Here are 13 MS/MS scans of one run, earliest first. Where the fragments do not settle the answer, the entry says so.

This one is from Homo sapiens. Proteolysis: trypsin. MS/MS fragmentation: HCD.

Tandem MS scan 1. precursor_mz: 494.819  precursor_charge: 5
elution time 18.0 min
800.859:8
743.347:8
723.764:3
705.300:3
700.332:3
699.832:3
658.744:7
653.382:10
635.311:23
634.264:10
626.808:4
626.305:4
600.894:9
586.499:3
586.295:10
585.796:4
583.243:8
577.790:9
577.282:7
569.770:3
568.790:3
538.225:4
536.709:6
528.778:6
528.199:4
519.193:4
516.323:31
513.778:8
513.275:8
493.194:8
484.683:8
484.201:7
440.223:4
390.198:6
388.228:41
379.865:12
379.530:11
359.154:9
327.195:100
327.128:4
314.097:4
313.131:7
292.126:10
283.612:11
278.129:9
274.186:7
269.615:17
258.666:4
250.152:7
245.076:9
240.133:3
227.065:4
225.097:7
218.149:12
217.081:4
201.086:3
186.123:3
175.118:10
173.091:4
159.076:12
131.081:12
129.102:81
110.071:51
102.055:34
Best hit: KDDSHSAEDSEDEKEDHKNVR [almost certain]
Explained intensity: 67%
Bond coverage: 13 of 20
Peak assignments:
| m/z | ion |
|---|---|
| 175.12 | y1 |
| 274.19 | y2 |
| 388.23 | y3 |
| 516.32 | y4 |
| 258.67 | y4^2 |
| 653.38 | y5 |
| 327.20 | y5^2 |
| 513.28 | y8^2 |
| 635.31 | y10^2 |
| 699.83 | y11^2 |
| 743.35 | y12^2 |
| 800.86 | y13^2 |
| 359.15 | b3 |
| 583.24 | b5 |
| 292.13 | b5^2 |
| 493.19 | b9^2 |
| 536.71 | b10^2 |
| 658.74 | b12^2 |
| 250.15 | y4-NH3^2 |
| 440.22 | y7-H2O^2 |
| 568.79 | y9-H2O^2 |
| 626.31 | y10-H2O^2 |
| 283.61 | b5-NH3^2 |
| 327.13 | b6-NH3^2 |
| 484.68 | b9-NH3^2 |
| 528.20 | b10-NH3^2 |
| 131.08 | internal SA-CO |
| 159.08 | internal SA |
| 173.09 | internal AE-CO |
| 201.09 | internal AE |
| 217.08 | internal SE |
| 225.10 | internal SH |
| 227.07 | internal ED-H2O |
| 245.08 | internal ED |
| 102.06 | imm. E |
| 110.07 | imm. H |
| 513.78 | y8^2+i |
| 626.81 | y10-H2O^2+i |
| 700.33 | y11^2+i |

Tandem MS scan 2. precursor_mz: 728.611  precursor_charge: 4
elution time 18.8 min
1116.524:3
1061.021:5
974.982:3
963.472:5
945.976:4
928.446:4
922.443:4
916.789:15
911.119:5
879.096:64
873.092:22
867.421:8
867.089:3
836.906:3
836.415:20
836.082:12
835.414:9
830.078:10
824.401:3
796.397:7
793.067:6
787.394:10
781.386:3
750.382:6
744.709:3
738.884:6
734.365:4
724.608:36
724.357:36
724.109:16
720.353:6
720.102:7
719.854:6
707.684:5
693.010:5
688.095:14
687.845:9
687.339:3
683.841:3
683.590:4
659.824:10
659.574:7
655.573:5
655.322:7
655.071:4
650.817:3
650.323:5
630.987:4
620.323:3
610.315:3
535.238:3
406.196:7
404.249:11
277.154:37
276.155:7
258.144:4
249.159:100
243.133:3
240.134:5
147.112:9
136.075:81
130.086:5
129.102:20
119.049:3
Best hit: YLEEQKTENGKDKEQKQTNTDKEK [almost certain]
Explained intensity: 84%
Bond coverage: 17 of 23
Peak assignments:
| m/z | ion |
|---|---|
| 147.11 | y1 |
| 276.16 | y2 |
| 404.25 | y3 |
| 620.32 | y5 |
| 734.37 | y6 |
| 835.41 | y7 |
| 963.47 | y8 |
| 610.32 | y10^2 |
| 738.88 | y12^2 |
| 796.40 | y13^2 |
| 945.98 | y16^2 |
| 630.99 | y16^3 |
| 1061.02 | y18^2 |
| 707.68 | y18^3 |
| 750.38 | y19^3 |
| 793.07 | y20^3 |
| 836.08 | y21^3 |
| 879.10 | y22^3 |
| 659.57 | y22^4 |
| 916.79 | y23^3 |
| 687.85 | y23^4 |
| 277.15 | b2 |
| 406.20 | b3 |
| 535.24 | b4 |
| 974.98 | b16^2 |
| 650.32 | b16^3 |
| 693.01 | b17^3 |
| 922.44 | b23^3 |
| 129.10 | y1-H2O |
| 130.09 | y1-NH3 |
| 258.14 | y2-H2O |
| 787.39 | y13-H2O^2 |
| 249.16 | a2 |
| 724.11 | precursor-H2O^4 |
| 724.36 | precursor-NH3^4 |
| 243.13 | internal LE |
| 136.08 | imm. Y |
| 659.82 | y22^4+i |
| 688.10 | y23^4+i |
| 724.61 | precursor-NH3^4+i |
| 836.42 | y21^3+i |

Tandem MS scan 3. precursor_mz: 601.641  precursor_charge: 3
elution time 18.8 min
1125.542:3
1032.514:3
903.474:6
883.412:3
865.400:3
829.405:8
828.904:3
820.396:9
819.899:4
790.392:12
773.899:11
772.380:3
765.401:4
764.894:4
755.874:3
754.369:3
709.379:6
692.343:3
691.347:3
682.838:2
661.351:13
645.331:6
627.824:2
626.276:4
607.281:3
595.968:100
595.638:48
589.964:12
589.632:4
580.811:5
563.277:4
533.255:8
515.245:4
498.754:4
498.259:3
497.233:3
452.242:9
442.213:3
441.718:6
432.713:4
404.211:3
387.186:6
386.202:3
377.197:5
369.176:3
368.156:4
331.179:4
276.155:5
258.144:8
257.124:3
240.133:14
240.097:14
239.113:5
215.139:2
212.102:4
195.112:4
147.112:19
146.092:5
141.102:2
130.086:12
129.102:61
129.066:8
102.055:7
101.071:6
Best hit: QQEKEKELEKEQEK [almost certain]
Explained intensity: 85%
Bond coverage: 12 of 13
Peak assignments:
| m/z | ion |
|---|---|
| 147.11 | y1 |
| 276.16 | y2 |
| 404.21 | y3 |
| 533.26 | y4 |
| 661.35 | y5 |
| 331.18 | y5^2 |
| 790.39 | y6 |
| 903.47 | y7 |
| 452.24 | y7^2 |
| 1032.51 | y8 |
| 580.81 | y9^2 |
| 645.33 | y10^2 |
| 709.38 | y11^2 |
| 773.90 | y12^2 |
| 257.12 | b2 |
| 386.20 | b6^2 |
| 828.90 | b13^2 |
| 129.10 | y1-H2O |
| 130.09 | y1-NH3 |
| 258.14 | y2-H2O |
| 387.19 | y3-NH3 |
| 515.25 | y4-H2O |
| 772.38 | y6-H2O |
| 764.89 | y12-H2O^2 |
| 239.11 | b2-H2O |
| 240.10 | b2-NH3 |
| 368.16 | b3-H2O |
| 497.23 | b4-NH3 |
| 626.28 | b5-NH3 |
| 754.37 | b6-NH3 |
| 377.20 | b6-H2O^2 |
| 883.41 | b7-NH3 |
| 441.72 | b7-H2O^2 |
| 442.21 | b7-NH3^2 |
| 498.26 | b8-H2O^2 |
| 498.75 | b8-NH3^2 |
| 1125.54 | b9-NH3 |
| 563.28 | b9-NH3^2 |
| 691.35 | b11-H2O^2 |
| 755.87 | b12-NH3^2 |
| 819.90 | b13-H2O^2 |
| 820.40 | b13-NH3^2 |
| 101.07 | a1 |
| 595.64 | precursor-H2O^3 |
| 595.97 | precursor-NH3^3 |
| 102.06 | imm. E |
| 765.40 | y12-H2O^2+i |

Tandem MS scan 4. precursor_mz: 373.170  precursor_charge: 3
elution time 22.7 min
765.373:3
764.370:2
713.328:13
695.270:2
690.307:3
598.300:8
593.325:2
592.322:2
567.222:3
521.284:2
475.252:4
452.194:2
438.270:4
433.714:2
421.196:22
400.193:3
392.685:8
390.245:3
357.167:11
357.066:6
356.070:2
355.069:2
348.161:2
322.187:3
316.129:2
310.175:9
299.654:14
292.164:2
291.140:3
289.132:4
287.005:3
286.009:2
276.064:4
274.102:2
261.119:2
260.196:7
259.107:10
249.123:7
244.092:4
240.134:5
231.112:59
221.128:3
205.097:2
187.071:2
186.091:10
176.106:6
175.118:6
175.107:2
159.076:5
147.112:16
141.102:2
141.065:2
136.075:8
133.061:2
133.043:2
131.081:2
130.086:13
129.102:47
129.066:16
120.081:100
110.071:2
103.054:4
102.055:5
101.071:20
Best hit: EFGADC[Carbamidomethyl]KYK [almost certain]
Explained intensity: 69%
Bond coverage: 7 of 8
Peak assignments:
| m/z | ion |
|---|---|
| 147.11 | y1 |
| 310.18 | y2 |
| 438.27 | y3 |
| 598.30 | y4 |
| 299.65 | y4^2 |
| 713.33 | y5 |
| 357.17 | y5^2 |
| 392.69 | y6^2 |
| 421.20 | y7^2 |
| 129.10 | y1-H2O |
| 130.09 | y1-NH3 |
| 292.16 | y2-H2O |
| 291.14 | y4-NH3^2 |
| 348.16 | y5-H2O^2 |
| 259.11 | b2-H2O |
| 316.13 | b3-H2O |
| 102.06 | a1 |
| 249.12 | a2 |
| 101.07 | internal GA-CO |
| 129.07 | internal GA |
| 159.08 | internal AD-CO |
| 187.07 | internal AD |
| 205.10 | internal FG |
| 244.09 | internal GAD |
| 276.06 | internal DC[Carbamidomethyl] |
| 289.13 | internal C[Carbamidomethyl]K |
| 452.19 | internal C[Carbamidomethyl]KY |
| 567.22 | internal DC[Carbamidomethyl]KY |
| 120.08 | imm. F |
| 133.04 | imm. C(cam) |
| 136.08 | imm. Y |

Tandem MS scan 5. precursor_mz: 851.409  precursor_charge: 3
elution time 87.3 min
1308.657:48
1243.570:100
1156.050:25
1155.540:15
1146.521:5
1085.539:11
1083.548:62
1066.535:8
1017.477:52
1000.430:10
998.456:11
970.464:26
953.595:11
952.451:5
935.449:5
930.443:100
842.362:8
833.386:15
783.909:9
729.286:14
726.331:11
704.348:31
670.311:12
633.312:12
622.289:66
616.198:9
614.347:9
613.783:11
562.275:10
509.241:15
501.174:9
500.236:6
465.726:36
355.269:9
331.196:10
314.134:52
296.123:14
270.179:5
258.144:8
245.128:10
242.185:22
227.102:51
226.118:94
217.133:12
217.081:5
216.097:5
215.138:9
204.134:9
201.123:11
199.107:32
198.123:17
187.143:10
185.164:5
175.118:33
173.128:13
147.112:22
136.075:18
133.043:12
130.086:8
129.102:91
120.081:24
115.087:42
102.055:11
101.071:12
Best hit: LKLPNC[Carbamidomethyl]EDLPQPESPEAANC[Carbamidomethyl]IR via the M+1 peak [about even] or LKLPNC[Carbamidomethyl]EDLPQ[Deamidated]PESPEAANC[Carbamidomethyl]IR [less likely]
Peak assignments, assuming the first:
| m/z | ion |
|---|---|
| 175.12 | y1 |
| 562.28 | y4 |
| 633.31 | y5 |
| 704.35 | y6 |
| 833.39 | y7 |
| 930.44 | y8 |
| 465.73 | y8^2 |
| 1017.48 | y9 |
| 509.24 | y9^2 |
| 1146.52 | y10 |
| 1243.57 | y11 |
| 622.29 | y11^2 |
| 242.19 | b2 |
| 355.27 | b3 |
| 970.46 | b8 |
| 1083.55 | b9 |
| 1308.66 | b11 |
| 500.24 | y9-H2O^2 |
| 726.33 | y13-NH3^2 |
| 952.45 | b8-H2O |
| 198.12 | internal PQ-CO |
| 199.11 | internal PE-CO |
| 217.08 | internal ES |
| 226.12 | internal PQ |
| 227.10 | internal PE |
| 296.12 | internal PES-H2O |
| 314.13 | internal PES |
| 501.17 | internal PNC[Carbamidomethyl]E |
| 616.20 | internal PNC[Carbamidomethyl]ED |
| 729.29 | internal PNC[Carbamidomethyl]EDL |
| 101.07 | imm. Q |
| 102.06 | imm. E |
| 133.04 | imm. C(cam) |

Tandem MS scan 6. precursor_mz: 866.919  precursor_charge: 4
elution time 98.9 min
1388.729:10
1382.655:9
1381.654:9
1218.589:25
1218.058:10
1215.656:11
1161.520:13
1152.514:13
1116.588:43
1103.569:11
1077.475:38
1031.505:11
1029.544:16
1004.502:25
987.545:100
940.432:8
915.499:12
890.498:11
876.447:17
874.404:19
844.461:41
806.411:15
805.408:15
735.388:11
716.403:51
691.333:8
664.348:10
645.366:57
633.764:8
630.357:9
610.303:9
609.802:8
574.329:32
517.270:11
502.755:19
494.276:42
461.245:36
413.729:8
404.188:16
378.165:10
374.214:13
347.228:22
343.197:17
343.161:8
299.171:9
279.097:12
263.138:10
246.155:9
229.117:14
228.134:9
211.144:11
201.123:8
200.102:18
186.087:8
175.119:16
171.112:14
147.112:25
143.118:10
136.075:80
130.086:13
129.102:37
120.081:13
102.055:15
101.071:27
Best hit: KIYC[Carbamidomethyl]VAC[Carbamidomethyl]QELDSDVDKDNPALNAQAALSQAR via the M+1 peak [highly likely]
Explained intensity: 43%
Bond coverage: 15 of 30
Peak assignments:
| m/z | ion |
|---|---|
| 175.12 | y1 |
| 246.16 | y2 |
| 374.21 | y3 |
| 461.25 | y4 |
| 574.33 | y5 |
| 645.37 | y6 |
| 716.40 | y7 |
| 844.46 | y8 |
| 915.50 | y9 |
| 1029.54 | y10 |
| 664.35 | b5 |
| 735.39 | b6 |
| 1152.51 | b9 |
| 1077.48 | b18^2 |
| 1161.52 | b20^2 |
| 1218.06 | b21^2 |
| 940.43 | b25^3 |
| 413.73 | y8-H2O^2 |
| 299.17 | internal ALN |
| 343.20 | internal VDK |
| 101.07 | imm. Q |
| 102.06 | imm. E |
| 136.08 | imm. Y |

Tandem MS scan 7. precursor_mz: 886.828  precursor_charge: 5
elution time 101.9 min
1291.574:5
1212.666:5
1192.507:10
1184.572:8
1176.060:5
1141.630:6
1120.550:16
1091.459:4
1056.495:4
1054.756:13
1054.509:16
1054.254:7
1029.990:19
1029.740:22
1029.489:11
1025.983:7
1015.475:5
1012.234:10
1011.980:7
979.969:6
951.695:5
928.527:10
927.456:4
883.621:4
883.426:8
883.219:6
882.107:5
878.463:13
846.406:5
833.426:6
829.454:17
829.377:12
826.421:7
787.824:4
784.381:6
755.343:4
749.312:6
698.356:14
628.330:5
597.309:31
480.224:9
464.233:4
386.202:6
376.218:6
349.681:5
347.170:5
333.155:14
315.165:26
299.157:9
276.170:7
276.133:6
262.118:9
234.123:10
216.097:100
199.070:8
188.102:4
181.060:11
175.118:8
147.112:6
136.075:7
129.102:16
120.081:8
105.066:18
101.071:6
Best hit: SQVAELNDDDKDDEIVFKQPISC[Carbamidomethyl]VKEEIQETQTPTHSR via the M+1 peak [highly likely]
Explained intensity: 47%
Bond coverage: 14 of 37
Peak assignments:
| m/z | ion |
|---|---|
| 175.12 | y1 |
| 597.31 | y5 |
| 299.16 | y5^2 |
| 698.36 | y6 |
| 349.68 | y6^2 |
| 826.42 | y7 |
| 927.46 | y8 |
| 464.23 | y8^2 |
| 1056.50 | y9 |
| 1184.57 | y10 |
| 1015.48 | y17^2 |
| 1120.55 | y19^2 |
| 216.10 | b2 |
| 315.17 | b3 |
| 386.20 | b4 |
| 628.33 | b6 |
| 787.82 | b14^2 |
| 1176.06 | y20-NH3^2 |
| 199.07 | b2-NH3 |
| 188.10 | a2 |
| 883.22 | precursor-NH3^5 |
| 276.17 | internal FK |
| 101.07 | imm. Q |
| 120.08 | imm. F |
| 883.43 | precursor-NH3^5+i |
| 883.62 | precursor-NH3^5+2i |

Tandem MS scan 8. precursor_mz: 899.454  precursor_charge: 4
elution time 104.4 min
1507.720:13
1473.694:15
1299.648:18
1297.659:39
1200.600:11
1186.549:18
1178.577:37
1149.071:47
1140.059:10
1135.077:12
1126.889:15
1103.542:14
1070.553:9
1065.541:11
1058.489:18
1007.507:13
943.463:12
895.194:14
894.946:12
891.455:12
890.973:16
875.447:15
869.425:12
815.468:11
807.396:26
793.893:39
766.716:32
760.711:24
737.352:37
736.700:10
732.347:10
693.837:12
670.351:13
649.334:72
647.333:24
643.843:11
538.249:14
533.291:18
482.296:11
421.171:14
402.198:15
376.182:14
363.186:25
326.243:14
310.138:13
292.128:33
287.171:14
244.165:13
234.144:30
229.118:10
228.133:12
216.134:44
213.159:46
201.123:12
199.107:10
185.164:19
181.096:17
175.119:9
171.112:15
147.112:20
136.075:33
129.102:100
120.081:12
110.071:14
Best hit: SKADSSGVGKGDLQSTLLEGHGTAPPDLDLSAINDK via the M+1 peak [highly likely]
Explained intensity: 41%
Bond coverage: 11 of 35
Peak assignments:
| m/z | ion |
|---|---|
| 147.11 | y1 |
| 376.18 | y3 |
| 647.33 | y6 |
| 875.45 | y8 |
| 1200.60 | y11 |
| 1297.66 | y12 |
| 649.33 | y12^2 |
| 1126.89 | y34^3 |
| 216.13 | b2 |
| 287.17 | b3 |
| 402.20 | b4 |
| 732.35 | b8 |
| 1149.07 | b24^2 |
| 869.43 | b27^3 |
| 129.10 | y1-H2O |
| 199.11 | b2-NH3 |
| 1140.06 | b24-H2O^2 |
| 894.95 | precursor-NH3^4 |
| 310.14 | internal PPD |
| 538.25 | internal PPDLD |
| 110.07 | imm. H |
| 895.19 | precursor-NH3^4+i |

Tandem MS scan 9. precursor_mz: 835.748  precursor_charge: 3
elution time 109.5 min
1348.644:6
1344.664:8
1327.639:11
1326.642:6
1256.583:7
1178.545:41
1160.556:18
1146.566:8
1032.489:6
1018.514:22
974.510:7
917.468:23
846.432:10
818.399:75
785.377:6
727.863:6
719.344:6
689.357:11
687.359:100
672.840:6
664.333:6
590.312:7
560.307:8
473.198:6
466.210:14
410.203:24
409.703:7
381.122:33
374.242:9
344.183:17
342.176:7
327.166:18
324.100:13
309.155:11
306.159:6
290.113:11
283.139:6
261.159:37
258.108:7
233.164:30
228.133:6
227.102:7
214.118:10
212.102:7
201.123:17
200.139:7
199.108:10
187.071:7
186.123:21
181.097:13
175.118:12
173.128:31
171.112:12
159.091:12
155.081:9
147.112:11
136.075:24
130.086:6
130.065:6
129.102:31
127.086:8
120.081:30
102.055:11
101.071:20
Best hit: FIIGESQAGEQPTQTVMPGQVMR via the M+1 peak [highly likely]
Explained intensity: 68%
Bond coverage: 14 of 22
Peak assignments:
| m/z | ion |
|---|---|
| 175.12 | y1 |
| 306.16 | y2 |
| 590.31 | y5 |
| 687.36 | y6 |
| 344.18 | y6^2 |
| 818.40 | y7 |
| 409.70 | y7^2 |
| 917.47 | y8 |
| 1018.51 | y9 |
| 1146.57 | y10 |
| 1344.66 | y12 |
| 672.84 | y12^2 |
| 261.16 | b2 |
| 374.24 | b3 |
| 560.31 | b5 |
| 846.43 | b8 |
| 1032.49 | b10 |
| 1160.56 | b11 |
| 1327.64 | y12-NH3 |
| 727.86 | y13-H2O^2 |
| 233.16 | a2 |
| 127.09 | internal PG-CO |
| 155.08 | internal PG |
| 171.11 | internal IG |
| 173.13 | internal TV-CO |
| 181.10 | internal PT-H2O |
| 187.07 | internal GE |
| 199.11 | internal PT |
| 200.14 | internal QV-CO |
| 201.12 | internal TV |
| 228.13 | internal QV |
| 258.11 | internal EQ |
| 283.14 | internal PGQ |
| 309.16 | internal QPT-H2O |
| 327.17 | internal QPT |
| 101.07 | imm. Q |
| 102.06 | imm. E |
| 120.08 | imm. F |
| 410.20 | y7^2+i |

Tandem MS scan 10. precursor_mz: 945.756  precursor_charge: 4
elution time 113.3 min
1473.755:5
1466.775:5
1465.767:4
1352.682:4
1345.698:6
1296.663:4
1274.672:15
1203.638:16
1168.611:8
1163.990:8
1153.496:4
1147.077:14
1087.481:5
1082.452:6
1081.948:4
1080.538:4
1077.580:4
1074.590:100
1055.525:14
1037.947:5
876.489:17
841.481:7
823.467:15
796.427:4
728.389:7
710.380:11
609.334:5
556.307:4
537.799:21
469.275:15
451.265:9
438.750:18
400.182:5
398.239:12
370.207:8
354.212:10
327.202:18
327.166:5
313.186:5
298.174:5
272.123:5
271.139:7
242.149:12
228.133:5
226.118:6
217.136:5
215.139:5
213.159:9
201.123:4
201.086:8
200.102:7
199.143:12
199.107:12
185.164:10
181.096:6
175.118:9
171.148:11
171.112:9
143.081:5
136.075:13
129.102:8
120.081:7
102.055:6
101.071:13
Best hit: VVQAASATLPTVPQKPSQNFQIQAAEPTPTQVYIR via the M+1 peak [less likely] or VVQAASATLPTVPQKPSQN[Deamidated]FQIQAAEPTPTQVYIR [less likely] or VVQAASATLPTVPQ[Deamidated]KPSQNFQIQAAEPTPTQVYIR [less likely] or VVQAASATLPTVPQKPSQ[Deamidated]NFQIQAAEPTPTQVYIR [less likely]
Peak assignments, assuming the first:
| m/z | ion |
|---|---|
| 175.12 | y1 |
| 451.27 | y3 |
| 876.49 | y7 |
| 438.75 | y7^2 |
| 1074.59 | y9 |
| 537.80 | y9^2 |
| 1203.64 | y10 |
| 1274.67 | y11 |
| 1345.70 | y12 |
| 1473.76 | y13 |
| 199.14 | b2 |
| 327.20 | b3 |
| 398.24 | b4 |
| 469.28 | b5 |
| 556.31 | b6 |
| 728.39 | b8 |
| 841.48 | b9 |
| 609.33 | b7-H2O |
| 710.38 | b8-H2O |
| 823.47 | b9-H2O |
| 171.15 | a2 |
| 143.08 | internal AA |
| 171.11 | internal PT-CO |
| 181.10 | internal PT-H2O |
| 199.11 | internal PT |
| 200.10 | internal QA |
| 201.09 | internal AE |
| 201.12 | internal TV |
| 215.14 | internal TL |
| 226.12 | internal PQ |
| 228.13 | internal VQ |
| 242.15 | internal QI |
| 271.14 | internal QAA |
| 272.12 | internal AAE |
| 298.17 | internal PTV |
| 313.19 | internal KPS |
| 327.17 | internal PTQ |
| 354.21 | internal PQK |
| 370.21 | internal QIQ |
| 400.18 | internal QAAE |
| 101.07 | imm. Q |
| 102.06 | imm. E |
| 120.08 | imm. F |
| 136.08 | imm. Y |

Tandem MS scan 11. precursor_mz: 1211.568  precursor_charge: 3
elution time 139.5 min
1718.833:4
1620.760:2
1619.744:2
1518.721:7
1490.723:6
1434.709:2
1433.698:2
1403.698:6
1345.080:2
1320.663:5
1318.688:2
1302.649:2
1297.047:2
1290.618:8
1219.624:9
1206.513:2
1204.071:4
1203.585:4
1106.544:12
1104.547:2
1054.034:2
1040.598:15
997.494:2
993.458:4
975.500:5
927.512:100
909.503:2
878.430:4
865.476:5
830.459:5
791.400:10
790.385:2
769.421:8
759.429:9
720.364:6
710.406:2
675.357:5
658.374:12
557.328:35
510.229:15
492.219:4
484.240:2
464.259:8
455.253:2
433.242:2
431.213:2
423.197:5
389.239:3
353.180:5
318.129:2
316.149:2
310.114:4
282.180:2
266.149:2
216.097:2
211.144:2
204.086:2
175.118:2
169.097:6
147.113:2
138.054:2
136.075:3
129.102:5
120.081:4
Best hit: GHDLSPLASDILTNTSGSMDEGDDYLPATTPALEK via the M+1 peak [highly likely] or GHDLSPLASDILTN[Deamidated]TSGSMDEGDDYLPATTPALEK [less likely]
Explained intensity: 77%
Bond coverage: 22 of 34
Peak assignments, assuming the first:
| m/z | ion |
|---|---|
| 147.11 | y1 |
| 389.24 | y3 |
| 557.33 | y5 |
| 658.37 | y6 |
| 759.43 | y7 |
| 830.46 | y8 |
| 927.51 | y9 |
| 464.26 | y9^2 |
| 1040.60 | y10 |
| 1318.69 | y12 |
| 1433.70 | y13 |
| 1490.72 | y14 |
| 310.11 | b3 |
| 423.20 | b4 |
| 510.23 | b5 |
| 720.36 | b7 |
| 791.40 | b8 |
| 878.43 | b9 |
| 993.46 | b10 |
| 1106.54 | b11 |
| 1219.62 | b12 |
| 1320.66 | b13 |
| 1434.71 | b14 |
| 129.10 | y1-H2O |
| 909.50 | y9-H2O |
| 455.25 | y9-H2O^2 |
| 492.22 | b5-H2O |
| 1518.72 | b15-NH3 |
| 1206.51 | b24-NH3^2 |
| 169.10 | internal PA |
| 211.14 | internal PL |
| 216.10 | internal TN |
| 282.18 | internal PLA |
| 316.15 | internal DLS |
| 484.24 | internal PLASD |
| 136.08 | imm. Y |

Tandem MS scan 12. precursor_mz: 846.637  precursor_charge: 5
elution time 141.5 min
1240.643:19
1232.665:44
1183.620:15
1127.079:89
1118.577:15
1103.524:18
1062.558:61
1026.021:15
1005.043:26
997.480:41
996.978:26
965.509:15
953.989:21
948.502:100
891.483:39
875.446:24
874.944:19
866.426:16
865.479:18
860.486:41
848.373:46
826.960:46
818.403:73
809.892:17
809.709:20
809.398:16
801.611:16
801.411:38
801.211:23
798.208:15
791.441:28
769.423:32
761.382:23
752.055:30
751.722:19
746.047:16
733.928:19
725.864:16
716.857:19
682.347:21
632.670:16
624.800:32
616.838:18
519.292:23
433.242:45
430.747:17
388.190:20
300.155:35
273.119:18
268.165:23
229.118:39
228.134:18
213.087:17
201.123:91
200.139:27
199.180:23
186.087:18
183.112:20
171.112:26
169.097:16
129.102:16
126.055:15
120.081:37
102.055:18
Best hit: EVPPPPKETLPDSGFSANIEDINEADLVRPLLPKDMER [highly likely]
Explained intensity: 47%
Bond coverage: 12 of 37
Peak assignments:
| m/z | ion |
|---|---|
| 388.19 | y6^2 |
| 733.93 | y12^2 |
| 791.44 | y13^2 |
| 826.96 | y14^2 |
| 891.48 | y15^2 |
| 948.50 | y16^2 |
| 632.67 | y16^3 |
| 1005.04 | y17^2 |
| 1062.56 | y18^2 |
| 1127.08 | y19^2 |
| 751.72 | y19^3 |
| 1183.62 | y20^2 |
| 1240.64 | y21^2 |
| 229.12 | b2 |
| 866.43 | b17-H2O^2 |
| 102.06 | a1 |
| 201.12 | a2 |
| 186.09 | internal AN |
| 200.14 | internal NI-CO |
| 213.09 | internal PD |
| 228.13 | internal NI |
| 273.12 | internal SAN |
| 300.16 | internal ADL |
| 120.08 | imm. F |
| 752.06 | y19^3+i |

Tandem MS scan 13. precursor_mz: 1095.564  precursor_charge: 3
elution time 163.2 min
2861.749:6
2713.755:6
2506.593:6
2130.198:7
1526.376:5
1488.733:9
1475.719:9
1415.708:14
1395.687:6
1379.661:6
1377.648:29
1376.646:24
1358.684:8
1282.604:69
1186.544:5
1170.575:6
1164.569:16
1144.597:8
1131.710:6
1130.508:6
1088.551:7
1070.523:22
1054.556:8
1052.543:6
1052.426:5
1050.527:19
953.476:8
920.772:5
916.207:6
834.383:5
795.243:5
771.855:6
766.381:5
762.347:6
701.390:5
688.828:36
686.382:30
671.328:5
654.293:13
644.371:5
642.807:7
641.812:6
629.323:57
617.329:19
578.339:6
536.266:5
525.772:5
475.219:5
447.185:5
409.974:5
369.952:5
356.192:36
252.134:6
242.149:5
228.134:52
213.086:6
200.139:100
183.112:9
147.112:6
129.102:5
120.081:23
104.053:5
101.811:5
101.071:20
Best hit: NIQVDEANLLTWQGLIVPDNPPYDKGAFR via the M+1 peak [more likely than not] or NIQVDEANLLTWQ[Deamidated]GLIVPDNPPYDKGAFR [less likely]
Peak assignments, assuming the first:
| m/z | ion |
|---|---|
| 578.34 | y5 |
| 953.48 | y8 |
| 1050.53 | y9 |
| 525.77 | y9^2 |
| 1164.57 | y10 |
| 1376.65 | y12 |
| 688.83 | y12^2 |
| 1475.72 | y13 |
| 228.13 | b2 |
| 356.19 | b3 |
| 200.14 | a2 |
| 101.07 | imm. Q |
| 120.08 | imm. F |
| 1377.65 | y12+i |